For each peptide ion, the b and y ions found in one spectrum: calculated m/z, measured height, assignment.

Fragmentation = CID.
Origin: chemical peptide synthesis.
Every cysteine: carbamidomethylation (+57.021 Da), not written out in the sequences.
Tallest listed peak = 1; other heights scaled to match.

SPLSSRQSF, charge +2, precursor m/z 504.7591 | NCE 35
166.086;0.080 y1
185.092;0.092 b2
253.118;0.097 y2
269.143;0.001 y4²⁺
298.176;0.237 b3
312.659;0.005 y5²⁺
314.674;0.005 b6²⁺
378.704;0.078 b7²⁺
381.177;0.029 y3
385.208;0.122 b4
412.717;0.198 y7²⁺
422.220;0.347 b8²⁺
461.243;0.438 y8²⁺
472.240;0.045 b5
537.278;0.103 y4
624.310;0.425 y5
628.341;0.100 b6
711.342;1.000 y6
756.400;0.155 b7
824.426;0.351 y7
843.432;0.160 b8
921.479;0.006 y8

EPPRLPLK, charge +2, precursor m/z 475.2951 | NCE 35
147.113;0.016 y1
227.103;0.005 b2
240.632;0.001 b4²⁺
260.197;0.006 y2
357.250;0.028 y3
362.247;0.016 y6²⁺
402.242;0.018 b7²⁺
410.774;1.000 y7²⁺
470.334;0.005 y4
480.257;0.001 b4
593.341;0.008 b5
626.435;0.004 y5
690.393;0.001 b6
723.488;0.040 y6
803.477;0.042 b7
820.540;0.001 y7

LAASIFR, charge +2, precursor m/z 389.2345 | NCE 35
175.119;0.014 y1
185.128;0.369 b2
256.166;0.078 b3
297.174;0.019 y5²⁺
322.187;0.073 y2
332.692;0.011 y6²⁺
343.198;0.042 b4
435.271;0.082 y3
456.282;0.047 b5
522.303;0.181 y4
593.341;1.000 y5
603.350;0.008 b6
664.378;0.105 y6

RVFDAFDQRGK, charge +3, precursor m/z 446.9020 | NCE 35
147.113;0.019 y1
180.621;0.003 y3²⁺
202.126;0.002 b3²⁺
204.134;0.024 y2
244.651;0.324 y4²⁺
256.177;0.024 b2
295.158;0.007 b5²⁺
302.164;0.115 y5²⁺
360.235;0.089 y3
375.698;0.160 y6²⁺
403.245;0.052 b3
411.217;1.000 y7²⁺
426.206;0.063 b7²⁺
468.730;0.008 y8²⁺
488.294;0.205 y4
490.235;0.014 b8²⁺
518.272;0.810 b4
542.265;0.019 y9²⁺
568.286;0.056 b9²⁺
589.309;0.587 b5
591.799;0.058 y10²⁺
596.797;0.096 b10²⁺
603.321;0.371 y5
736.378;0.059 b6
750.389;0.044 y6
821.426;0.006 y7
851.405;0.197 b7
936.453;0.003 y8
979.463;0.001 b8
1083.522;0.003 y9

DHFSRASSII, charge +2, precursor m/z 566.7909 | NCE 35
245.186;0.026 y2
253.093;0.164 b2
322.151;0.002 b5²⁺
332.218;0.003 y3
367.214;0.002 y7²⁺
400.162;0.076 b3
401.186;0.074 b7²⁺
419.250;0.009 y4
444.702;0.267 b8²⁺
487.194;0.297 b4
490.287;0.019 y5
501.244;0.520 b9²⁺
509.277;1.000 y9²⁺
643.295;0.031 b5
646.388;0.019 y6
714.332;0.022 b6
733.420;0.123 y7
801.364;0.029 b7
880.489;0.256 y8
888.396;0.102 b8
1001.480;0.074 b9
1017.548;0.001 y9

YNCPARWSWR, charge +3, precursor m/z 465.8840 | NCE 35
175.119;0.024 y1
181.103;0.005 y2²⁺
224.619;0.008 y3²⁺
278.114;0.187 b2
317.658;0.003 y4²⁺
361.198;0.040 y2
381.671;0.036 b6²⁺
395.709;0.112 y5²⁺
431.228;0.063 y6²⁺
438.144;0.194 b3
448.230;0.146 y3
474.711;0.005 b7²⁺
479.754;0.719 y7²⁺
518.227;0.076 b8²⁺
535.197;0.008 b4
559.769;1.000 y8²⁺
606.234;0.012 b5
611.267;0.005 b9²⁺
616.791;0.593 y9²⁺
634.310;0.066 y4
762.335;0.003 b6
790.411;0.001 y5
948.414;0.001 b7
1035.447;0.002 b8

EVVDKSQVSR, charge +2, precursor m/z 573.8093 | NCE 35
175.119;0.053 y1
229.118;0.137 b2
262.151;0.097 y2
328.187;0.023 b3
352.706;0.327 y6²⁺
361.219;0.106 y3
393.703;0.002 b7²⁺
410.220;0.256 y7²⁺
443.214;0.126 b4
443.237;0.126 b8²⁺
459.754;1.000 y8²⁺
486.753;0.017 b9²⁺
489.278;0.172 y4
509.288;0.335 y9²⁺
571.309;0.001 b5
576.310;0.034 y5
658.341;0.051 b6
704.405;0.493 y6
786.399;0.016 b7
819.432;0.564 y7
885.468;0.046 b8
918.500;0.291 y8
972.500;0.038 b9
1017.569;0.002 y9

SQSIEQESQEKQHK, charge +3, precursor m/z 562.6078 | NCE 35
216.098;0.087 b2
270.666;0.002 y4²⁺
284.172;0.004 y2
303.130;0.013 b3
335.188;0.010 y5²⁺
399.217;0.018 y6²⁺
412.230;0.011 y3
416.214;0.024 b4
442.733;0.015 y7²⁺
507.254;0.040 y8²⁺
540.325;0.202 y4
545.257;0.386 b5
635.805;0.105 y10²⁺
669.368;0.016 y5
673.315;0.037 b6
692.347;0.189 y11²⁺
735.863;1.000 y12²⁺
770.355;0.041 b13²⁺
797.426;0.002 y6
799.892;0.010 y13²⁺
802.358;0.004 b7
884.458;0.002 y7
889.390;0.001 b8
1013.501;0.001 y8
1017.448;0.001 b9
1274.586;0.001 b11
1402.645;0.001 b12

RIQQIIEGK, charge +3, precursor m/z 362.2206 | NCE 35
147.113;0.025 y1
167.092;0.001 y3²⁺
199.629;0.111 b3²⁺
204.134;0.034 y2
223.634;0.074 y4²⁺
263.658;0.163 b4²⁺
270.192;0.046 b2
280.176;0.044 y5²⁺
320.200;0.452 b5²⁺
333.177;0.119 y3
344.205;0.089 y6²⁺
376.742;0.143 b6²⁺
398.251;0.078 b3
408.235;0.008 y7²⁺
441.264;0.028 b7²⁺
446.261;1.000 y4
464.777;0.007 y8²⁺
469.775;0.028 b8²⁺
526.310;0.378 b4
559.345;0.141 y5
639.394;0.067 b5
687.404;0.032 y6
752.478;0.001 b6

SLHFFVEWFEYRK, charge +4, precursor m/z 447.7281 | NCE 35
147.113;0.020 y1
152.111;0.004 y2²⁺
156.097;0.004 y3³⁺
199.111;0.023 y4³⁺
201.123;0.026 b2
233.642;0.047 y3²⁺
243.129;0.018 b4²⁺
248.134;0.009 y5³⁺
298.164;0.043 y4²⁺
303.214;0.121 y2
310.161;0.024 y6³⁺
316.663;0.059 b5²⁺
338.182;0.036 b3
353.175;0.077 y7³⁺
366.197;0.116 b6²⁺
371.698;0.118 y5²⁺
386.198;0.133 y8³⁺
435.221;0.093 y9³⁺
464.737;0.422 y6²⁺
466.277;0.104 y3
484.243;0.046 y10³⁺
485.251;0.040 b4
523.758;0.020 b8²⁺
529.259;1.000 y7²⁺
547.933;0.046 b12³⁺
567.624;0.162 y12³⁺
578.793;0.378 y8²⁺
595.320;0.027 y4
597.293;0.027 b9²⁺
632.319;0.179 b5
652.327;0.048 y9²⁺
661.814;0.005 b10²⁺
731.388;0.053 b6
742.388;0.014 y5
743.346;0.020 b11²⁺
794.391;0.005 y11²⁺
821.396;0.003 b12²⁺
860.430;0.016 b7
928.468;0.002 y6
1046.509;0.004 b8